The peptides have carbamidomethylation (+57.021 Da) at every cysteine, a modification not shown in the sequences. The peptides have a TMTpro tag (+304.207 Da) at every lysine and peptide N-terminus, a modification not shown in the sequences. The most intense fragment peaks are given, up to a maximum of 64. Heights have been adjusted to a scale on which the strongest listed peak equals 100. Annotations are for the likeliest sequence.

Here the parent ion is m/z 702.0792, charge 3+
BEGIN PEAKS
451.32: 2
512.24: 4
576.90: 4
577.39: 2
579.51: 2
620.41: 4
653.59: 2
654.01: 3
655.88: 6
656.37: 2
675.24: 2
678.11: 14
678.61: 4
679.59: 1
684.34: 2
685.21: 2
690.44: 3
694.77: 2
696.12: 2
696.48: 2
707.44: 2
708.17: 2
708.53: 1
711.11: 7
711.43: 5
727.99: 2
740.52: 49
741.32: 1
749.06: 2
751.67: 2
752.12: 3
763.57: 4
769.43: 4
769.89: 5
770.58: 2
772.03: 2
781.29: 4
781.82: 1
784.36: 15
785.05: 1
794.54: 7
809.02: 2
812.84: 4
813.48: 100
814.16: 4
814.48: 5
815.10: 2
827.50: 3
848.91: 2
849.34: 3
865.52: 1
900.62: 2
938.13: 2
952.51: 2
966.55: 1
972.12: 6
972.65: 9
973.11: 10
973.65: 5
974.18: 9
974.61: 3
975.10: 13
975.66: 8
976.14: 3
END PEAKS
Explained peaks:
y1 +K: 451.32
y2 +Q: 579.51
y5 +SGA: 794.54
y7 +SA: 952.51
ID: SKEQASASGAQK
Chance of being right: 90%
Not ruled out: n/a
Modifications: only the fixed ones | Calculated mass: 2103.2106 Da | Error: +2.5 ppm | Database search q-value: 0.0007 | Observed mass: 2103.216 Da | Peptide ends: one end was not made by the enzyme | Stretches of unproven order: S1-A5, S6-A7, S8-A10

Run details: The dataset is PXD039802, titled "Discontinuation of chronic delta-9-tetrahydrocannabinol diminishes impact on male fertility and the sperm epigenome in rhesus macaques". The material is from Macaca mulatta. Adult male rhesus macaques consumed daily THC edibles with stepwise dose increases, then stopped THC; each animal served as its own control. Seminal fluid was sampled before THC, at moderate and heavy THC doses, and after discontinuation, and compared by TMT quantitative proteomics. Protein digestion was performed with trypsin. Measured on Orbitrap Fusion. Fragments were measured at unit resolution, so match them within 0.5 m/z.